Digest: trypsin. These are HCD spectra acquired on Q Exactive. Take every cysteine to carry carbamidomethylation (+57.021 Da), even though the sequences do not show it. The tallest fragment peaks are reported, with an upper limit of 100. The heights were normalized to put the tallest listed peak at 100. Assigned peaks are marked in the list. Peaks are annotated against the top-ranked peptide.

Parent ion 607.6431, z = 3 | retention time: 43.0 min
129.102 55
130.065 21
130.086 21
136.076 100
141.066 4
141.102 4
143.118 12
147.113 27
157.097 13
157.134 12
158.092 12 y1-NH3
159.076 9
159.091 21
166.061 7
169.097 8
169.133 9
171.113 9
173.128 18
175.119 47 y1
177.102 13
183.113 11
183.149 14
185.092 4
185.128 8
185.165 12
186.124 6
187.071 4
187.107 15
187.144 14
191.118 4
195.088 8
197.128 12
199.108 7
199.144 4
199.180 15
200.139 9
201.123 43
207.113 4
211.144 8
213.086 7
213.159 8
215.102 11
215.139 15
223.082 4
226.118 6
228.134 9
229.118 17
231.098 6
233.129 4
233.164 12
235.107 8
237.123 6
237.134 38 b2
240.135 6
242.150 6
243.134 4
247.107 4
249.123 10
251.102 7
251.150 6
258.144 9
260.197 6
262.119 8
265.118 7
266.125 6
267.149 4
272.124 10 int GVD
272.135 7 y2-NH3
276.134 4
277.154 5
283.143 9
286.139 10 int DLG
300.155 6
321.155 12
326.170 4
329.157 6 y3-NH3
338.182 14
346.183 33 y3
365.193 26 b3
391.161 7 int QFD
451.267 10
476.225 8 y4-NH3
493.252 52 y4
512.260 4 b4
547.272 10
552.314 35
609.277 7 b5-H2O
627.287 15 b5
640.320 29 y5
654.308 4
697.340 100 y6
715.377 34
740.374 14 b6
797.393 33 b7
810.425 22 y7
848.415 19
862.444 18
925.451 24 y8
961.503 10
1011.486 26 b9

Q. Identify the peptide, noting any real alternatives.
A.
* VHQFDLGVDLGFFGNR | secure

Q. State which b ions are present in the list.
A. b2, b3, b4, b5, b6, b7 and b9.